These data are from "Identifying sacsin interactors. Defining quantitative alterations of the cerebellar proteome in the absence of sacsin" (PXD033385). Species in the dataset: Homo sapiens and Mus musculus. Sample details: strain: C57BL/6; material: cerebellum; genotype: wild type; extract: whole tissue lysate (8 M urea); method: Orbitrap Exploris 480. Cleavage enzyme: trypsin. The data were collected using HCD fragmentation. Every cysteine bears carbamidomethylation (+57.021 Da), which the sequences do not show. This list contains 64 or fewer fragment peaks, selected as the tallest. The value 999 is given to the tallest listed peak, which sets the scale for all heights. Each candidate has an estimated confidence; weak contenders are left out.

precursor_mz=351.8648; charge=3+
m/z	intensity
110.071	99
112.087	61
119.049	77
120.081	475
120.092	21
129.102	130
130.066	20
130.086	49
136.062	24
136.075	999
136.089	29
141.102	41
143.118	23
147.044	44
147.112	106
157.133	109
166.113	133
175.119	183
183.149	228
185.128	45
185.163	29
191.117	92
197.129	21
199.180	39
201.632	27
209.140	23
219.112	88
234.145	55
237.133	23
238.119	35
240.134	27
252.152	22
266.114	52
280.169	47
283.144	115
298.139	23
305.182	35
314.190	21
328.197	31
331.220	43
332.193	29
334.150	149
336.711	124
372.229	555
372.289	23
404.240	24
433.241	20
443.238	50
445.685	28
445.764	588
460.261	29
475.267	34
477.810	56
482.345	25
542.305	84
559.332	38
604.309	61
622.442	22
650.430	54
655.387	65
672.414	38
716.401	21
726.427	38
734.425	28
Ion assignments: y1 +R at 175.119, y2 +R at 331.220, y2++ at 166.113, y3 +E at 460.261, y4 +V at 559.332, y4++ at 280.169, y5 +L at 672.414, y5++ at 336.711, y6++ +A at 372.229, y7++ +F at 445.764, y2-NH3 at 314.190, y3-NH3 at 443.238, y4-NH3 at 542.305, y5-NH3 at 655.387, y5-NH3++ at 328.197, y6-NH3 at 726.427, a2 at 283.144, int(AL-CO) at 157.133, int(AL) at 185.128, int(FA-CO) at 191.117, int(FA) at 219.112, immonium R-NH3 at 112.087, immonium F at 120.081, immonium Y at 136.075
Top hit: YFALVERR
How sure: near certain, 99%
Molecular formula: C49H76N14O12 | Monoisotopic mass: 1052.5767 Da | Intensity explained: 68% | Neutral mass: 1052.573 Da | Order not shown by the fragments: none